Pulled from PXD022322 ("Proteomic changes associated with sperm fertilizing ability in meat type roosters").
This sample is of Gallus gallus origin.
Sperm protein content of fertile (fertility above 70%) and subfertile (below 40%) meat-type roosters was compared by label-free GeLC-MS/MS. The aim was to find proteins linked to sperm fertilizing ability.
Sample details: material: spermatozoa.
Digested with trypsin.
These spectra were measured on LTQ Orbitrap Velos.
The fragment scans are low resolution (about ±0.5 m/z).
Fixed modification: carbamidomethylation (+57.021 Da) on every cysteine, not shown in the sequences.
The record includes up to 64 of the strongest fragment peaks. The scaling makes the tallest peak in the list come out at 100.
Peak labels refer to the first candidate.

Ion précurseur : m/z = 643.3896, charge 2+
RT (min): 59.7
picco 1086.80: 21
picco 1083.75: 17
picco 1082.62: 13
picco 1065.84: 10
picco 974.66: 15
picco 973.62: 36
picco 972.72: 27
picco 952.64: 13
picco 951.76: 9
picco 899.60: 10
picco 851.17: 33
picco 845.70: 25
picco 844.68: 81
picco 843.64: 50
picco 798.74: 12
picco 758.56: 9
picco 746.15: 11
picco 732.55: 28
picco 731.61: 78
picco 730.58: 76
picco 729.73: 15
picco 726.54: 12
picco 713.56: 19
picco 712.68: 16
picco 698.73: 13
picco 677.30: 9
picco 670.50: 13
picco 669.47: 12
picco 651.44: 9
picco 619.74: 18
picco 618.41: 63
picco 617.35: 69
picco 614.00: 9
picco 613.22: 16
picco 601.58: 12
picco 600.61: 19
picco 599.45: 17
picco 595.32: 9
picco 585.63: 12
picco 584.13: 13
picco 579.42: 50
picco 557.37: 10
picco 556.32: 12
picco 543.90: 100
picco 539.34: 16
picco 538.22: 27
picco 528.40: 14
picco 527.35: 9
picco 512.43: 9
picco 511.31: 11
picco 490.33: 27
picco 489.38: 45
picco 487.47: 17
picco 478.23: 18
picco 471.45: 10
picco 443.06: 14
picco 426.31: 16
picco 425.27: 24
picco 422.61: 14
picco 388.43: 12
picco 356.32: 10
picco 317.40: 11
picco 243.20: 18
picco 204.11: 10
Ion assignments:
ion	m/z
y2 +GK	204.11
y3 +I	317.40
y4 +A	388.43
y5 +T	489.38
y6 +K	617.35
y7 +L	730.58
y8 +L	843.64
y9 +E	972.72
b5	556.32
b6 +L	669.47
b10	1082.62
y6-18	599.45
y7-17	713.56
b4-18	425.27
b6-18	651.44
b9-17	952.64
a5	528.40
Matches:
#1 EALELLKTAIGK (high, 99%)
Modifications: none
Monoisotopic mass: 1284.7653 Da
Mass error: -0.5 ppm
Backbone bonds with an ion: 8 of 11
Measured neutral mass: 1284.765 Da
Residues the ladder does not order: E1-L3, G11-K12